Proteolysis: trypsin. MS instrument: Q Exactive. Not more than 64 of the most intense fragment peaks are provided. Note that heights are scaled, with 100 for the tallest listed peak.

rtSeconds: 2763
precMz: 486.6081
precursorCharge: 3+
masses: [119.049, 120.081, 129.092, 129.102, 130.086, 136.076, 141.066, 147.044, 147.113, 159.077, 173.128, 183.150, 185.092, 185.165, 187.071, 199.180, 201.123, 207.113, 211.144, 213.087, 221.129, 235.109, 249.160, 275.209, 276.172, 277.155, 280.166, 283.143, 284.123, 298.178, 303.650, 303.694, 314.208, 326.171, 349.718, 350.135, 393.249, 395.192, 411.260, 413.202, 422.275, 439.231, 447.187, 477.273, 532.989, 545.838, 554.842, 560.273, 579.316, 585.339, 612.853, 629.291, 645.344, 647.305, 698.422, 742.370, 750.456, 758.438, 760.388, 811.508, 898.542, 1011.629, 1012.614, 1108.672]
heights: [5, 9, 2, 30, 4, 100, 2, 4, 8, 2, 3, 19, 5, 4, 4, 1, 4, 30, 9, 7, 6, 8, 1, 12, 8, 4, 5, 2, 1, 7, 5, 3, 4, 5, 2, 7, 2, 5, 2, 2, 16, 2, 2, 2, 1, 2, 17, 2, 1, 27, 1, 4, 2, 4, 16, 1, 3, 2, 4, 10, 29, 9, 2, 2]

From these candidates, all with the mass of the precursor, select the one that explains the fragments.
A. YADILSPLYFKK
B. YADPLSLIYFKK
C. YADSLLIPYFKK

Option: B; peptide: YADPLSLIYFKK. Matched b and y ions per candidate: 11 for A, 17 for B and 8 for C.

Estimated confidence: 99%
Assignments: 120.081 -> F immonium; 129.102 -> y1-H2O; 130.086 -> y1-NH3; 136.076 -> Y immonium; 147.113 -> y1; 159.077 -> AD-CO internal; 173.128 -> LS-CO internal; 183.150 -> PL-CO internal; 185.092 -> DP-CO internal; 187.071 -> AD internal; 201.123 -> LS internal; 207.113 -> a2; 211.144 -> PL internal; 213.087 -> DP internal; 235.109 -> b2; 249.160 -> IY-CO internal; 275.209 -> y2; 276.172 -> FK internal; 277.155 -> IY internal; 280.166 -> PLS-H2O internal; 284.123 -> ADP internal; 298.178 -> PLS internal; 314.208 -> LSL internal; 326.171 -> DPL internal; 349.718 -> y5^2+; 350.135 -> b3; 411.260 -> PLSL internal; 413.202 -> DPLS internal; 422.275 -> y3; 439.231 -> YFK internal; 447.187 -> b4; 477.273 -> SLIY internal; 545.838 -> y9-H2O^2+; 554.842 -> y9^2+; 560.273 -> b5; 585.339 -> y4; 629.291 -> b6-H2O; 647.305 -> b6; 698.422 -> y5; 742.370 -> b7-H2O; 760.388 -> b7; 811.508 -> y6; 898.542 -> y7; 1011.629 -> y8; 1108.672 -> y9